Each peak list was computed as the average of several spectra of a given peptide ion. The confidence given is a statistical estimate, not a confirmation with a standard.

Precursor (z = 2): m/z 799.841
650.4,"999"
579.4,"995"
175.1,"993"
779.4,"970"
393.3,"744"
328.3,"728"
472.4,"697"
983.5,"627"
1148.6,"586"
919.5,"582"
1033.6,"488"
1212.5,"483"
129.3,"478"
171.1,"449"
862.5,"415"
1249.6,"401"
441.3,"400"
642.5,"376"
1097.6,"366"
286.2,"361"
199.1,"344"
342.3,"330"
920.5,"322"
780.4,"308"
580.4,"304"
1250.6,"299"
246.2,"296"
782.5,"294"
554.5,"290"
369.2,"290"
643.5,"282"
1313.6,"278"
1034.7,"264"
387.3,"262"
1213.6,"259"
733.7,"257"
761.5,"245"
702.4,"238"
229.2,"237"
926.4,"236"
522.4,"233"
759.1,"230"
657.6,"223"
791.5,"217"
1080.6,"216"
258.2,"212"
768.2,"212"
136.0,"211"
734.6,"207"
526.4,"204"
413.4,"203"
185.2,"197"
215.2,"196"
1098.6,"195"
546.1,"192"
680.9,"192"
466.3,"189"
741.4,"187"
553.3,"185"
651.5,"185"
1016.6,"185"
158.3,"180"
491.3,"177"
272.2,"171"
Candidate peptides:
- DGLTDNGM(ox)EAGEFAR: 99%
Mods: oxidation on M8
Elemental formula: C64H99N19O27S
Calculated monoisotopic mass: 1597.6679 Da
Bond coverage: 12 of 14
Stretches of unproven order: D1-L3
Ions assigned: 175.1: y1 | 246.2: y2 | 393.3: y3 | 522.4: y4 | 579.4: y5 | 650.4: y6 | 779.4: y7 | 926.4: y8 | 983.5: y9 | 1097.6: y10 | 1212.5: y11 | 1313.6: y12 | 657.6: y12++ | 286.2: b3 | 387.3: b4 | 158.3: y1-NH3 | 229.2: y2-NH3 | 761.5: y7-H2O | 369.2: b4-H2O | 258.2: a3 | 580.4: y5 isotope | 651.5: y6 isotope | 780.4: y7 isotope | 1098.6: y10 isotope | 1213.6: y11 isotope

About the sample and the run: The sample analysed here came from Zea mays. Fragmentation mode: HCD. MS2 resolution: low (0.5 m/z tolerance).